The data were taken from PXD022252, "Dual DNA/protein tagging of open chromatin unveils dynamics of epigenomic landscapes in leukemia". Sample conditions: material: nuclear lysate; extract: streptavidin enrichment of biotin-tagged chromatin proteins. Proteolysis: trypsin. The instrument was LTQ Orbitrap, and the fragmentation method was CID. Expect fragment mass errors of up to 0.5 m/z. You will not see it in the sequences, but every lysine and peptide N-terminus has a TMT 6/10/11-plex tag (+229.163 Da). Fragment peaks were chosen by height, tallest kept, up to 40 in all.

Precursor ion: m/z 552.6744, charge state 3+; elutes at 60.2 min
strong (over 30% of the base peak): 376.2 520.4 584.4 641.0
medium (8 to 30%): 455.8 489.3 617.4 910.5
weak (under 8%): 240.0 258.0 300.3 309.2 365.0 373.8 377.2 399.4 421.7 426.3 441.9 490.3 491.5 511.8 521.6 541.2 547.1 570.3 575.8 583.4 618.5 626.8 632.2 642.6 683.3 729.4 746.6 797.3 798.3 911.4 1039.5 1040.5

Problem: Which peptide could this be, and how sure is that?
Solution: {"PVGSLNIEQLK": "very high"}

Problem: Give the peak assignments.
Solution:
- b10^2, 641.0
- y1, 376.2
- b9^2, 584.4
- b8^2, 520.4
- b7^2, 455.8
- y2, 489.3
- y3, 617.4
- b7, 910.5
- b6, 797.3
- y1 iso1, 377.2
- b7 iso1, 911.4
- y3 iso1, 618.5
- y3^2, 309.2
- y2 iso1, 490.3
- b8, 1039.5
- y4^2, 373.8
- b6 iso1, 798.3
- b5, 683.3
- b2, 426.3
- y4-NH3, 729.4
- b8 iso1, 1040.5
- b4, 570.3

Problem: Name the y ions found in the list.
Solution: y1, y2, y3 and y4.